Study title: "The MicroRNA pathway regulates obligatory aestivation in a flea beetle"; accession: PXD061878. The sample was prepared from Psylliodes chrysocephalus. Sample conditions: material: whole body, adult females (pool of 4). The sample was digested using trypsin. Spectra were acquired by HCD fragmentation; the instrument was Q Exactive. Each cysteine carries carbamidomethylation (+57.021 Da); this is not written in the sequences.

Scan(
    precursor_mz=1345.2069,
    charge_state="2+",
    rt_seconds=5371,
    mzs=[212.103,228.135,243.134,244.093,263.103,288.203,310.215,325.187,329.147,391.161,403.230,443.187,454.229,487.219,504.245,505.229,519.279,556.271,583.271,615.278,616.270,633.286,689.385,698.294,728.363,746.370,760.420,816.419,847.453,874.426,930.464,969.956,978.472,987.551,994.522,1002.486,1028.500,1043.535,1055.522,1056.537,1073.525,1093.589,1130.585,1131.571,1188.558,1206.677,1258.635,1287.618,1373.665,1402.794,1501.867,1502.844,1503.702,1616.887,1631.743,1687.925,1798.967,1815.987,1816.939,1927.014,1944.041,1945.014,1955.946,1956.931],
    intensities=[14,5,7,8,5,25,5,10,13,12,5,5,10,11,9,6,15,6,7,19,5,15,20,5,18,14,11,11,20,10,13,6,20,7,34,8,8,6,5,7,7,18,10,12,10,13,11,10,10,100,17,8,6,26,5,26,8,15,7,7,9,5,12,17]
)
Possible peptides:
1) ELFDQLQQADVPVLVFSAGLGDTVK: 99%
Elemental formula: C122H193N29O39 | Mass error: -0.7 ppm | Share of listed intensity explained: 65% | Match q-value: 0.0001 | Source protein: 5'-nucleotidase (PSYICH_LOCUS6425, A0A9P0CTM3) | Position in protein: 172-196 | Protein's organism: Psylliodes chrysocephalus | Precursor neutral mass: 2688.399 Da | Residues the ladder does not order: E1-L2, F3-D4, P12-V13, G19-L20, G21-K25
Fragment assignments:
  228.14 internal GLG
  243.13 b2+
  244.09 internal DQ
  263.10 internal FD
  310.22 internal PVL
  391.16 internal FDQ
  443.19 internal QQAD
  487.22 b4-H2O+
  504.25 internal LFDQ
  505.23 b4+
  519.28 y5+
  615.28 b5-H2O+
  633.29 b5+
  689.39 y7+
  728.36 b6-H2O+
  746.37 b6+
  760.42 y8+
  847.45 y9+
  874.43 b7+
  994.52 y10+
  1002.49 b8+
  1055.52 b9-H2O+
  1073.53 b9+
  1093.59 y11+
  1188.56 b10+
  1206.68 y12+
  1287.62 b11+
  1402.79 y14+
  1501.87 y15+
  1616.89 y16+
  1687.93 y17+
  1798.97 y18-NH3+
  1815.99 y18+
  1927.01 y19-NH3+
  1944.04 y19+